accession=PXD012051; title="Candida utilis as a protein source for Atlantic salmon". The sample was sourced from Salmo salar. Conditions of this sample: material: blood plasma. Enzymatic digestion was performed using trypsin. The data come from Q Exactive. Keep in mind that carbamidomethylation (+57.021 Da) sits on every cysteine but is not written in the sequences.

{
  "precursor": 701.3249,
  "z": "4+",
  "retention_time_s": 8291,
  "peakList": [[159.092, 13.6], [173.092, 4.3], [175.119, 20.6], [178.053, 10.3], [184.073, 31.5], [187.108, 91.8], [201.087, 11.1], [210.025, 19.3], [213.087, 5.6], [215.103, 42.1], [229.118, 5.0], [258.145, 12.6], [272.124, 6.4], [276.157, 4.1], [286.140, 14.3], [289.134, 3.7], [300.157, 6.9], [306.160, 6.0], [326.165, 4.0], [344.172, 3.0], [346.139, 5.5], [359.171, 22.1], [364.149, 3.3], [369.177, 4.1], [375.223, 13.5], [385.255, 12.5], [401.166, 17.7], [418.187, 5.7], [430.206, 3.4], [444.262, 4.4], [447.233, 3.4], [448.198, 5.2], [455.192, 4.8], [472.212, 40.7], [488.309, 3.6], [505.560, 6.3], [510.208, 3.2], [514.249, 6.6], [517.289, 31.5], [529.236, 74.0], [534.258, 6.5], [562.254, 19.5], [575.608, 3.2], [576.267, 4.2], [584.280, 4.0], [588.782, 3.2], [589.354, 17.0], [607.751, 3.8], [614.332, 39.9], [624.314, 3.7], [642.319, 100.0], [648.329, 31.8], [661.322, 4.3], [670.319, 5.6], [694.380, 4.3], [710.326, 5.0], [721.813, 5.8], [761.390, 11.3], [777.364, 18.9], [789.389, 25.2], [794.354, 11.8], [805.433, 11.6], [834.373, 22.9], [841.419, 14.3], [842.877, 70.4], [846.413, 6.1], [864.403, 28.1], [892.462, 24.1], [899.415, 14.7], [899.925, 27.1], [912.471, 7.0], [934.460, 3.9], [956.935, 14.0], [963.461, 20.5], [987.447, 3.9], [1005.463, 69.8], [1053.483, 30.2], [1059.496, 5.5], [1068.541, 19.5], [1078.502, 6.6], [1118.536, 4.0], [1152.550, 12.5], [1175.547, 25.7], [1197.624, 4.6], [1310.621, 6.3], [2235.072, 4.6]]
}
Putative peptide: unknown
Neutral mass: 2801.270 Da